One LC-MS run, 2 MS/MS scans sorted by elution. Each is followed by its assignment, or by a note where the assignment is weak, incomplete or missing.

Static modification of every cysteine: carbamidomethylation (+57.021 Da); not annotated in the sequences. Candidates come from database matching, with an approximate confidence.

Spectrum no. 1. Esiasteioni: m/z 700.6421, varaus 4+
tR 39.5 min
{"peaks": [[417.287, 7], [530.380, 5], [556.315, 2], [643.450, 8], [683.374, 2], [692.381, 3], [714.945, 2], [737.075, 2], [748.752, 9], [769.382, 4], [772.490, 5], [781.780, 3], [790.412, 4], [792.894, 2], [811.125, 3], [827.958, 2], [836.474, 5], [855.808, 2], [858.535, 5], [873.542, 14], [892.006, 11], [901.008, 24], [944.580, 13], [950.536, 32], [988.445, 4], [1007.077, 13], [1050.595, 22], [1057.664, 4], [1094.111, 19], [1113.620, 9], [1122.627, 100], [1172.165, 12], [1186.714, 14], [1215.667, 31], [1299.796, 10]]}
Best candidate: AQGLSVGSSLVEEDKLELATELLAKAK (secure)
Ion assignments: {"417.287": "y(4)+", "556.315": "b(6)+", "643.450": "y(6)+", "748.752": "y(21)+++", "769.382": "b(9)-H2O+", "772.490": "y(7)+", "781.780": "y(22)+++", "827.958": "y(15)-NH3++", "836.474": "y(15)++", "873.542": "y(8)+", "892.006": "y(16)-H2O++", "901.008": "y(16)++", "944.580": "y(9)+", "950.536": "y(17)++", "1007.077": "y(18)++", "1050.595": "y(19)++", "1057.664": "y(10)+", "1094.111": "y(20)++", "1113.620": "y(21)-H2O++", "1122.627": "y(21)++", "1172.165": "y(22)++", "1186.714": "y(11)+", "1215.667": "y(23)++", "1299.796": "y(12)+"}

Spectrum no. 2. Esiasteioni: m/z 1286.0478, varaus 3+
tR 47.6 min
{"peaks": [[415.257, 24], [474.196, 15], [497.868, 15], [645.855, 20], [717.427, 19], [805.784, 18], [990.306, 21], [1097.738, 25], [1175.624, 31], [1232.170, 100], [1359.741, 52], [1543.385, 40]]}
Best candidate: VGVAGVMSHISTGGGASLELLEGKVLPGVIALDEAIPVTV (uncertain)
Ion assignments: {"415.257": "y(4)+", "1175.624": "b(25)++", "1232.170": "b(26)++"}

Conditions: Organism of origin: Arabidopsis thaliana. Enzyme used for proteolysis: trypsin. The instrument in this experiment was Q Exactive.